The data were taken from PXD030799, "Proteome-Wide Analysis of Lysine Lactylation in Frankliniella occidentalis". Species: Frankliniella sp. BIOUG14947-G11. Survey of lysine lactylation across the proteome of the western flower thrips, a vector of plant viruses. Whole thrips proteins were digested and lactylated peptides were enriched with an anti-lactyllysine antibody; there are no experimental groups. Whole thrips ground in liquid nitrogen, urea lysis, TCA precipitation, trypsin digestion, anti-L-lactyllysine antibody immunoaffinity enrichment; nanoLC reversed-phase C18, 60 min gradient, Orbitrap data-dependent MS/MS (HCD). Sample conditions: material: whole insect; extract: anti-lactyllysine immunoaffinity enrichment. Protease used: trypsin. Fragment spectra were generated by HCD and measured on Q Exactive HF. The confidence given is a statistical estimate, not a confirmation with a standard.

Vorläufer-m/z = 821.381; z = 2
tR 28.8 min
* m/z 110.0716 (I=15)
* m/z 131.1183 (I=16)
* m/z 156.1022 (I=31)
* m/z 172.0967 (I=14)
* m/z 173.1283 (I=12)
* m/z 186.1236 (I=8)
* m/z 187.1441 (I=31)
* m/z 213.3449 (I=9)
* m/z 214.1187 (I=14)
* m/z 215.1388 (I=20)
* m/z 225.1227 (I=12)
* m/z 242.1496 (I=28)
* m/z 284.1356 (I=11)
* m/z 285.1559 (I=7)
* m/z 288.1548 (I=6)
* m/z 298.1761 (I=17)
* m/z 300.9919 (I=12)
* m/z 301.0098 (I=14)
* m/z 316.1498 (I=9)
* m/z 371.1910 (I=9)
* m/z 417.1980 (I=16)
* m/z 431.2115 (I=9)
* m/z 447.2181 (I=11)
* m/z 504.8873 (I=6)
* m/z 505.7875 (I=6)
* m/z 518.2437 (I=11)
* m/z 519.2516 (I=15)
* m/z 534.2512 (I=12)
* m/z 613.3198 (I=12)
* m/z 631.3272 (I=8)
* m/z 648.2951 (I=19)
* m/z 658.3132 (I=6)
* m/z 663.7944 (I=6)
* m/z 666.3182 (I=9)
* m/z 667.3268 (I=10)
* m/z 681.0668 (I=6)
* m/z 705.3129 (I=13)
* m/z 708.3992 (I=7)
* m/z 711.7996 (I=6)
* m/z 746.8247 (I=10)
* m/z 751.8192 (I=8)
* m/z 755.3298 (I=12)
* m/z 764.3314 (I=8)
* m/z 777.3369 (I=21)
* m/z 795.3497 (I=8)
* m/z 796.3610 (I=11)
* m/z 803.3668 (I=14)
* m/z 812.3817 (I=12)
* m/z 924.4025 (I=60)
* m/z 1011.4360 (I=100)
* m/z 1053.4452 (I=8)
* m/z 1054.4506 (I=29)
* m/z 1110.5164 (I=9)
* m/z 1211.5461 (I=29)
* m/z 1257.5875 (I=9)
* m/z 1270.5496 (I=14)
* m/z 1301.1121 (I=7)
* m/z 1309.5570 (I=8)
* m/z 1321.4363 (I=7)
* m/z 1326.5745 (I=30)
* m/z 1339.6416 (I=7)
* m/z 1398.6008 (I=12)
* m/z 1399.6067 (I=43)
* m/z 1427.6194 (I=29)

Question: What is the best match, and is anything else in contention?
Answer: LTTDK(+72.02)SFENSGNEK 90%

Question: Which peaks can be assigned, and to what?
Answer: 447.2181 [y4] | 534.2512 [y5 +S] | 648.2951 [y6 +N] | 777.3369 [y7 +E] | 924.4025 [y8 +F] | 1011.4360 [y9 +S] | 1211.5461 [y10 +K(+72.02)] | 1326.5745 [y11 +D] | 663.7944 [y11²⁺] | 1427.6194 [y12 +T] | 215.1388 [b2 +LT] | 431.2115 [b4 +TD] | 631.3272 [b5 +K(+72.02)] | 1309.5570 [y11-NH3] | 705.3129 [y12-H2O²⁺] | 298.1761 [b3-H2O] | 613.3198 [b5-H2O] | 187.1441 [a2] | 812.3817 [p-H2O²⁺] | 288.1548 [int. K(+72.02)S] | 316.1498 [int. DK(+72.02)] | 417.1980 [int. TDK(+72.02)] | 518.2437 [int. TTDK(+72.02)]